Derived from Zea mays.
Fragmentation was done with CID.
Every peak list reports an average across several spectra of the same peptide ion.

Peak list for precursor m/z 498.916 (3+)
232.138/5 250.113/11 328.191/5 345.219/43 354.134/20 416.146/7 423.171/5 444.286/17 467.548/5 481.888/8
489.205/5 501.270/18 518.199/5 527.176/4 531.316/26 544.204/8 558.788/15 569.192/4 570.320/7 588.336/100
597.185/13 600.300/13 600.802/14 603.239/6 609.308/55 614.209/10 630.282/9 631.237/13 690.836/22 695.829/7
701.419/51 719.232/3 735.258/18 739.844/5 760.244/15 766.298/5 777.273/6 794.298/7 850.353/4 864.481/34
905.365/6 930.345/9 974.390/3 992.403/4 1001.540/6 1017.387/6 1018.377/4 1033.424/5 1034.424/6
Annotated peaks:
  232.14 y2
  345.22 y3
  444.29 y4
  531.32 y5
  588.34 y6
  701.42 y7
  864.48 y8
  1001.54 y9
  501.27 y9^2
  558.79 y10^2
  609.31 y11^2
  690.84 y12^2
  631.24 b5
  794.30 b6
  328.19 y3-NH3
  600.30 y11-H2O^2
  614.21 b5-NH3
  777.27 b6-NH3
  1033.42 b9-H2O
  250.11 a2
  603.24 a5
  766.30 a6
  354.13 internal-TDH
  416.15 internal-DHY
  600.80 y11-H2O^2 13C
  1034.42 b9-H2O 13C
Sequence: NYTDHYLGSVLGR
Assignment confidence: 99%
Modified residues: none
Calculated monoisotopic mass: 1493.7263 Da
Bond coverage: 11 of 12
Residues the ladder does not order: G12-R13